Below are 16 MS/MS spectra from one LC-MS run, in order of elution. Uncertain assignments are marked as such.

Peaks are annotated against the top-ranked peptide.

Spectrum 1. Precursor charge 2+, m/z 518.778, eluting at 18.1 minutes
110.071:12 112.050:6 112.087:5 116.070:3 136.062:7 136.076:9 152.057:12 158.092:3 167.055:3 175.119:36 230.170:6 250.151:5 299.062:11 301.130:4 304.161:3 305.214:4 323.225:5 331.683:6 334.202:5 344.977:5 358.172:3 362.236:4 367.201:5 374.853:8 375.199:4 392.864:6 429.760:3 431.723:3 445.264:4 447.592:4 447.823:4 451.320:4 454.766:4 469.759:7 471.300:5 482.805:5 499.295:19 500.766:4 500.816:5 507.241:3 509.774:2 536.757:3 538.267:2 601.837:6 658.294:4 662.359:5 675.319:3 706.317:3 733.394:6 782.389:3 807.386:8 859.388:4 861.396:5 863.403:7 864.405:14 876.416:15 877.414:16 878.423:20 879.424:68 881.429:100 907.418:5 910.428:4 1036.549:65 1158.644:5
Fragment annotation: none
Peptide: no peptide assigned

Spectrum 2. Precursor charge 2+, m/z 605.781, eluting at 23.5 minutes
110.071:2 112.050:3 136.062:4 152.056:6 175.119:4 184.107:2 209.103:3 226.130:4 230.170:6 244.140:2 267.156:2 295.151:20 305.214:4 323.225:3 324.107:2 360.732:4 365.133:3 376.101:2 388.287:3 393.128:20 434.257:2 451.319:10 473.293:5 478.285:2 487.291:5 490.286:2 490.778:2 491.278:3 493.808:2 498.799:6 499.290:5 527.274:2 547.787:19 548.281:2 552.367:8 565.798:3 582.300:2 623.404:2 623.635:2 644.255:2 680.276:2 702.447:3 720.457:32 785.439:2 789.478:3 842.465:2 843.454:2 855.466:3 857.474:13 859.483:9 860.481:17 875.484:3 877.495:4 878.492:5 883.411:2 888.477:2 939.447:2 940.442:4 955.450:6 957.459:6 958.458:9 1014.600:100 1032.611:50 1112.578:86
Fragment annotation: {"y1": 175.119, "b2": 490.286, "b4": 702.447, "y2-H3PO4": 244.140, "y2-H2O": 324.107, "whole tag": 305.214}
Peptide: [+304.2071]-QGLVS[+79.9663]S[+79.9663]R [low]

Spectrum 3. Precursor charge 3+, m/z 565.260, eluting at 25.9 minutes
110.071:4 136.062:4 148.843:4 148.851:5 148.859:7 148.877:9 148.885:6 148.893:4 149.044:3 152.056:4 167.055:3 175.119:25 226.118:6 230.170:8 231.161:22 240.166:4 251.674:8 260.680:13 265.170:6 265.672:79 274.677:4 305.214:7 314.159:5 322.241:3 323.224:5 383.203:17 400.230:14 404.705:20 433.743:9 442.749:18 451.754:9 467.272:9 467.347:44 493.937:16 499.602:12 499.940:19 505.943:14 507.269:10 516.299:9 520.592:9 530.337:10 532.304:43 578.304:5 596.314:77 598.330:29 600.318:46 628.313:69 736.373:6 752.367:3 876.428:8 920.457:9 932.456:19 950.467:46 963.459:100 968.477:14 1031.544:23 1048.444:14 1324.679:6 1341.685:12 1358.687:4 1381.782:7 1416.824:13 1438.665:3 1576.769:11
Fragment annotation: none
Peptide: none found

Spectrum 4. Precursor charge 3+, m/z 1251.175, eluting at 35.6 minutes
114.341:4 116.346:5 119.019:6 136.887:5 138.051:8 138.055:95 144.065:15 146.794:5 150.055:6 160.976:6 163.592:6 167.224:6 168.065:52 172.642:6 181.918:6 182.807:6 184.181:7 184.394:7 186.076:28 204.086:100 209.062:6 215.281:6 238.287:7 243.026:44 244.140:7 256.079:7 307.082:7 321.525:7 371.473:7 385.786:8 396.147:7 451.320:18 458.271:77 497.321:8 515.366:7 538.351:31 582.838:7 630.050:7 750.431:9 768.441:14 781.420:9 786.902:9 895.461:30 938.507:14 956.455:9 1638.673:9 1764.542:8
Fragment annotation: none
Peptide: no confident match

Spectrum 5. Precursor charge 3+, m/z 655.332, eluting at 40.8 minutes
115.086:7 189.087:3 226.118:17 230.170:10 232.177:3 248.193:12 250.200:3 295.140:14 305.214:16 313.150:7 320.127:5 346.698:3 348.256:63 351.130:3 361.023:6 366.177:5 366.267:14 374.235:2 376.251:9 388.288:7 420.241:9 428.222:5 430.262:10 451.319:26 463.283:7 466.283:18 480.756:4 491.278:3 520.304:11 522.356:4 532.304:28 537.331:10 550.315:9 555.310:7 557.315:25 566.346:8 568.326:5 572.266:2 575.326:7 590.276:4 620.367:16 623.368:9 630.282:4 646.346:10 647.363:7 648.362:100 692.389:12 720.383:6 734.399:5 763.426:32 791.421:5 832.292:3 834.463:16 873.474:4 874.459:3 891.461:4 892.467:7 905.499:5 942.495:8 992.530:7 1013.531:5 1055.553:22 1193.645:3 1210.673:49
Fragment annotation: none
Peptide: not identified

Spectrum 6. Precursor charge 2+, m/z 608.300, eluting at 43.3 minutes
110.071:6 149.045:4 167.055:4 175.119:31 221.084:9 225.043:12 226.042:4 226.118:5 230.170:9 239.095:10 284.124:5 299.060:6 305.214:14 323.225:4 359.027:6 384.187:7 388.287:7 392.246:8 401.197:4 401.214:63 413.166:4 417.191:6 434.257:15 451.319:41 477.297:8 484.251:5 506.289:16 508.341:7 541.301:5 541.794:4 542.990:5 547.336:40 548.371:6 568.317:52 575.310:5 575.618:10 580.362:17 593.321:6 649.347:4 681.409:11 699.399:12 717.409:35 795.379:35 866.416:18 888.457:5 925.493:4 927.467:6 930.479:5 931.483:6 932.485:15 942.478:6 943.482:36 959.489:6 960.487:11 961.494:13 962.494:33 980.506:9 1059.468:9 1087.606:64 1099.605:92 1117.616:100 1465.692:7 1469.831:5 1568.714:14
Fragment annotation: {"y1": 175.119, "y3": 401.214, "b1": 434.257, "b2": 547.336, "y3-NH3": 384.187, "y4-H3PO4": 484.251, "b4-H3PO4": 717.409, "whole tag": 305.214}
Peptide: [+304.2071]-ELST[+79.9663]PER [moderate]

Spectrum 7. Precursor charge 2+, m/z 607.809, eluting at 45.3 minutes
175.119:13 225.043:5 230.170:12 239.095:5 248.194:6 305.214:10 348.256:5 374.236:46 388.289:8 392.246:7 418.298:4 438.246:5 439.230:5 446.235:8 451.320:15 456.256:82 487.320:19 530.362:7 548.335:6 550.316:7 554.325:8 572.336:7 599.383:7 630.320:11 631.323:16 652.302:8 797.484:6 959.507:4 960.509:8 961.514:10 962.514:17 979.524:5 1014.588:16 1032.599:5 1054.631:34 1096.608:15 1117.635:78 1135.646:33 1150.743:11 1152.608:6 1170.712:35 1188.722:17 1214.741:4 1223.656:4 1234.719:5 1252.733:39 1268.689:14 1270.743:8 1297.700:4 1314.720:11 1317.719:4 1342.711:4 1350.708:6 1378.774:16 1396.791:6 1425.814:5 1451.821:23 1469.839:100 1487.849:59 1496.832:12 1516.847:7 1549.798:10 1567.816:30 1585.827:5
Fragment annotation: {"y1": 175.119, "y4": 456.256, "y6": 630.320, "y4-H2O": 438.246, "y4-NH3": 439.230, "b2-H3PO4": 487.320, "whole tag": 305.214}
Peptide: [+304.2071]-S[+79.9663]LSSPPSR [low] / [+304.2071]-SLSS[+79.9663]PPSR [very low]
The peaks do not settle the modification site.

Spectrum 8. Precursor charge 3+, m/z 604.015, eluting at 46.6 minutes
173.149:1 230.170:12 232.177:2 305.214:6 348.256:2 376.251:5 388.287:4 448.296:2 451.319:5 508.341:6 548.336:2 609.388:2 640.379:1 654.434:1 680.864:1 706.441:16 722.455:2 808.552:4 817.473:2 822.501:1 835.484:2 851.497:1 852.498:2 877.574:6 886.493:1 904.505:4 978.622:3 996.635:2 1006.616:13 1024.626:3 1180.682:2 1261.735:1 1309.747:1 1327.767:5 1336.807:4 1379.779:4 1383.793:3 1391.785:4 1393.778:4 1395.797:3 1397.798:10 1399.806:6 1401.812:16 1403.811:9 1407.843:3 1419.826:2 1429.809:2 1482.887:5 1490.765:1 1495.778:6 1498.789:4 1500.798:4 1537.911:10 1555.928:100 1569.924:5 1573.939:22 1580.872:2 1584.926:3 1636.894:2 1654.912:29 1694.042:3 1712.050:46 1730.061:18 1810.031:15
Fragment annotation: {"y1": 451.319, "y2": 508.341, "y3": 609.388, "y4": 706.441, "y5": 835.484, "b1": 376.251, "b2": 808.552, "y5-H2O": 817.473, "y6-H3PO4": 904.505, "y7-H3PO4": 1336.807, "b3-H3PO4": 877.574, "b4-H3PO4": 1006.616, "b7-H3PO4": 1261.735, "a1": 348.256, "p": 1810.031, "whole tag": 305.214}
Peptide: [+304.2071]-AK[+304.2071]S[+79.9663]EPTGK[+304.2071] [very high]
Modified residues: a TMTpro tag on the N-terminus, a TMTpro tag on K2, phosphorylation on S3 and a TMTpro tag on K8
Backbone bonds with an ion: 7 of 7
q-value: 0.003
Organism: Mus musculus

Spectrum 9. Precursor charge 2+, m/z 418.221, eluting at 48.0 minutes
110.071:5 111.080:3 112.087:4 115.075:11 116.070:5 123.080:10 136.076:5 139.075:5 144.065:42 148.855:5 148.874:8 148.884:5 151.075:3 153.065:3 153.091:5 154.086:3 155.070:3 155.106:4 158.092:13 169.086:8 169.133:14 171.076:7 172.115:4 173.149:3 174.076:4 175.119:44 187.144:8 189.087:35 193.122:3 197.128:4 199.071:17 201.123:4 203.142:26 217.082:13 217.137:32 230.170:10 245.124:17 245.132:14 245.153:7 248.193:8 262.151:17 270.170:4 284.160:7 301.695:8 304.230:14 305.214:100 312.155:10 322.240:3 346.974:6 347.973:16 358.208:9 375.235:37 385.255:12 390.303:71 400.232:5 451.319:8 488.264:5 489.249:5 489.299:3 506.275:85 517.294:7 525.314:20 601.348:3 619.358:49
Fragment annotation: {"y1": 175.119, "y2": 262.151, "y3": 375.235, "y4": 506.275, "b1": 144.065, "y1-NH3": 158.092, "y2-NH3": 245.124, "y3-NH3": 358.208, "y4-H2O": 488.264, "y4-NH3": 489.249, "b3-H2O": 312.155, "a1": 116.070, "R-NH3 immonium": 112.087}
Peptide: [+42.0106]-TVSMLSR [very low] / [+42.0106]-TVMSLSR [very low]
Two adjacent residues could be the other way round.

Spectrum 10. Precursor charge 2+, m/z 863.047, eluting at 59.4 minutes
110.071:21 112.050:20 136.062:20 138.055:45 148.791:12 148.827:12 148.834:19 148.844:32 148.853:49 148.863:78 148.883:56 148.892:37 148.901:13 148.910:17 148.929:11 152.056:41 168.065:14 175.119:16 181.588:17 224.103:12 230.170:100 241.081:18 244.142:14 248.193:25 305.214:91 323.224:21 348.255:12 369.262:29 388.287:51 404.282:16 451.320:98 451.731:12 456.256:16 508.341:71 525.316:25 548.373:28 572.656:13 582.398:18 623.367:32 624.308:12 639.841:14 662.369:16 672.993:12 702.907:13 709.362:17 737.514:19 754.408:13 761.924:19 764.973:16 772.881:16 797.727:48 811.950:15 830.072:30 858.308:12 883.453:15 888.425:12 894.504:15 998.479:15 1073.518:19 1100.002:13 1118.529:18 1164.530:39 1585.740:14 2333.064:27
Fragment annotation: none
Peptide: no confident match

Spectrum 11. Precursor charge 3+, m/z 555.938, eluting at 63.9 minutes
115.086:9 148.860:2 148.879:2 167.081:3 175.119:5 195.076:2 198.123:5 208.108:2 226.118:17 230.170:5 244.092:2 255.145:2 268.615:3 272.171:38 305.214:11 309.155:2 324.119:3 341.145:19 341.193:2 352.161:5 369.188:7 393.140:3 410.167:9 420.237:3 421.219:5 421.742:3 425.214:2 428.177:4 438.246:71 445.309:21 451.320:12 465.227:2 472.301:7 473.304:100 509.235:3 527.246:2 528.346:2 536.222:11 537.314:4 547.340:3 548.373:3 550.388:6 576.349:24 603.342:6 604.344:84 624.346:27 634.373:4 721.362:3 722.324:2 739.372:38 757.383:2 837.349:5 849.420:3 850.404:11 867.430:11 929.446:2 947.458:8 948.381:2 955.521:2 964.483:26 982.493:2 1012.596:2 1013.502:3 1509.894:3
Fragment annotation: none
Peptide: unknown

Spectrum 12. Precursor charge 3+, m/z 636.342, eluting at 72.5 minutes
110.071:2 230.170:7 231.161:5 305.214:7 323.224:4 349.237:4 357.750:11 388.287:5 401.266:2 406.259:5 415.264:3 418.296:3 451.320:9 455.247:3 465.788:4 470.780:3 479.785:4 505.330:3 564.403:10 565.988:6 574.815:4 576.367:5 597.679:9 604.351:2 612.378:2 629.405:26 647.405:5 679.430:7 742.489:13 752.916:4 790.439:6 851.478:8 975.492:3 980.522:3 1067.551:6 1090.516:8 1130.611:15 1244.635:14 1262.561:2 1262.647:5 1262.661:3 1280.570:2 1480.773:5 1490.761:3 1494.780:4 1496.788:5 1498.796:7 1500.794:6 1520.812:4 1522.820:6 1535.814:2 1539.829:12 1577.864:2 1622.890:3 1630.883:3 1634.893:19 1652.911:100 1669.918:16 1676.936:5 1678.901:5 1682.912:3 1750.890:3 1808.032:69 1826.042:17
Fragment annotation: {"y1": 451.320, "y2": 564.403, "y3": 679.430, "b1(2+)": 231.161, "whole tag": 305.214}
Peptide: [+304.2071]-RTNMC[+57.0215]NFDIK[+304.2071] [low]

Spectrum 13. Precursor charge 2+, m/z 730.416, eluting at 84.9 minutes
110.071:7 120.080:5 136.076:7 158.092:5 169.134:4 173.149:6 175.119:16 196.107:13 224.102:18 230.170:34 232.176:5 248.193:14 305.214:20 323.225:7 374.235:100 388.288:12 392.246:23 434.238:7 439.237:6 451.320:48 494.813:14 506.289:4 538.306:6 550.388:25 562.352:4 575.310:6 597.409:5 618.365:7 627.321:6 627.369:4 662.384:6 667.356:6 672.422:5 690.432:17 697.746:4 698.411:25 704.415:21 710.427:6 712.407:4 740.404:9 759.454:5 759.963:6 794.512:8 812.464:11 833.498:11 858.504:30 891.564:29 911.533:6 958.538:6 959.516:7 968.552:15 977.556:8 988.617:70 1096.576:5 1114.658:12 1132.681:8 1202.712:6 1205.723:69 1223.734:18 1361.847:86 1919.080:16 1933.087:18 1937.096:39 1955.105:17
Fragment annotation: {"y1": 451.320, "y2": 550.388, "y4": 794.512, "y5": 891.564, "y6": 988.617, "y6(2+)": 494.813, "b5-H3PO4": 812.464, "b6-H3PO4": 911.533, "int PPLM": 439.237, "int PPLMV": 538.306, "whole tag": 305.214}
Peptide: [+304.2071]-S[+79.9663]PPLMVK[+304.2071] [high]
Modified residues: a TMTpro tag on the N-terminus, phosphorylation on S1 and a TMTpro tag on K7
Backbone bonds with an ion: 5 of 6
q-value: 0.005
Organism: Mus musculus

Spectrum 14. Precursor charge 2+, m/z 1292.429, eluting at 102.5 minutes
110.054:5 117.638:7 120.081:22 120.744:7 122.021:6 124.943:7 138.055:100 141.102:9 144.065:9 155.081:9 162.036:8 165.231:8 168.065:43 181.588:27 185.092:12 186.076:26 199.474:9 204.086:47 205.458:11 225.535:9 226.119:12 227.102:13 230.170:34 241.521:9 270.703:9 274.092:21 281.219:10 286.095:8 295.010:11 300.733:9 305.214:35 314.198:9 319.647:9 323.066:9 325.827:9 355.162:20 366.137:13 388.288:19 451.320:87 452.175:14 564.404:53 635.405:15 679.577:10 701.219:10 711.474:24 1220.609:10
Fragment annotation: none
Peptide: unknown

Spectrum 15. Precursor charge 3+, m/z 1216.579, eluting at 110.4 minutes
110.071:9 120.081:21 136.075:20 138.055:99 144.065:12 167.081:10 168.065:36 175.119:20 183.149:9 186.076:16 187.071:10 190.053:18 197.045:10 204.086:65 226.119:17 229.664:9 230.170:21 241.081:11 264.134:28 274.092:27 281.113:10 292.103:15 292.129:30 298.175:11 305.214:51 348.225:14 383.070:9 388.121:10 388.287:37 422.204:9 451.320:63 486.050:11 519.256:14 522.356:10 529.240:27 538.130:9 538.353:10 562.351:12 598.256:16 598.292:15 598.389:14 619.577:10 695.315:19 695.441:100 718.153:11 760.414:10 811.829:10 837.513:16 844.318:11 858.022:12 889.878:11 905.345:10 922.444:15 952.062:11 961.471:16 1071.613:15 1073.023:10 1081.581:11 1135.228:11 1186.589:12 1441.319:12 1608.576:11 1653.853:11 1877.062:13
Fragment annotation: none
Peptide: unassigned

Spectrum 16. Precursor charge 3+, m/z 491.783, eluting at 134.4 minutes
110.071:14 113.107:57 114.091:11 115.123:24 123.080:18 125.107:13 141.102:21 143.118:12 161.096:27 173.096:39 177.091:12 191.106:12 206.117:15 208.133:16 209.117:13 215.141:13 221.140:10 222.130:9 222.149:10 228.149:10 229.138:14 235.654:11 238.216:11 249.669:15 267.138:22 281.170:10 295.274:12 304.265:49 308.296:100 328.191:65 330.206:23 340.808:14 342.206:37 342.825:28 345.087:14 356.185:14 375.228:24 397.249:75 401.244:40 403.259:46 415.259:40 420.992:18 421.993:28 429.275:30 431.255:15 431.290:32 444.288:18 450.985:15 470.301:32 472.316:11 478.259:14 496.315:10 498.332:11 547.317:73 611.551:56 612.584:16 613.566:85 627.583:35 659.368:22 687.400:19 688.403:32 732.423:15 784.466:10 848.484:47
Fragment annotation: none
Peptide: no reliable match

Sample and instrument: Species sampled: Mus musculus. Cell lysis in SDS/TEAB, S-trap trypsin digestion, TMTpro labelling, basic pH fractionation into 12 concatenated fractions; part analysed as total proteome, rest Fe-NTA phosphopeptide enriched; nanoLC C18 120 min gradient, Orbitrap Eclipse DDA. The sample: material: chondrocytes; extract: phosphopeptide enriched (Fe-NTA); fraction: 04. Protein digestion was performed with trypsin.